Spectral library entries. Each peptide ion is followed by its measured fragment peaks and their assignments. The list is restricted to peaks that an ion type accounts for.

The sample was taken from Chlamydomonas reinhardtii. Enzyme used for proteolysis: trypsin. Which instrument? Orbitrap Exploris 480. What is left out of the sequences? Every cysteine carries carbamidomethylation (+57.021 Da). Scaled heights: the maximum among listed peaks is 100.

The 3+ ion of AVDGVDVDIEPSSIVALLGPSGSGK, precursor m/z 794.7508
167.082 / 3 int(PS-18) | 171.113 / 8 b2 | 185.093 / 3 int(PS) | 201.124 / 3 int(SI) | 204.135 / 5 y2 | 215.103 / 2 int(VD) | 272.124 / 7 int(VDG) | 284.197 / 3 int(IVA) |
286.140 / 4 b3 | 291.167 / 6 y3 | 330.129 / 2 int(DVD) | 343.162 / 10 b4 | 348.188 / 7 y4 | 385.208 / 3 int(PSSI) | 386.167 / 2 int(PSGSG) | 387.150 / 4 int(DGVD) |
414.235 / 6 a5 | 435.220 / 4 y5 | 442.230 / 10 b5 | 484.279 / 3 y11-18^2 | 514.260 / 3 y6-18 | 532.273 / 30 y6 | 539.245 / 2 b6-18 | 555.315 / 6 int(PSSIVA) |
557.257 / 9 b6 | 571.284 / 7 y7-18 | 589.295 / 100 y7 | 656.326 / 11 b7 | 702.379 / 32 y8 | 771.352 / 7 b8 | 815.464 / 16 y9 | 884.437 / 8 b9 |
886.502 / 22 y10 | 985.573 / 12 y11 | 995.464 / 3 b10-18 | 1013.479 / 20 b10 | 1266.589 / 10 b13-18 | 1284.597 / 5 b13 | 1369.768 / 3 y15 | 1379.671 / 4 b14-18 |
1397.678 / 4 b14
Match confidence: high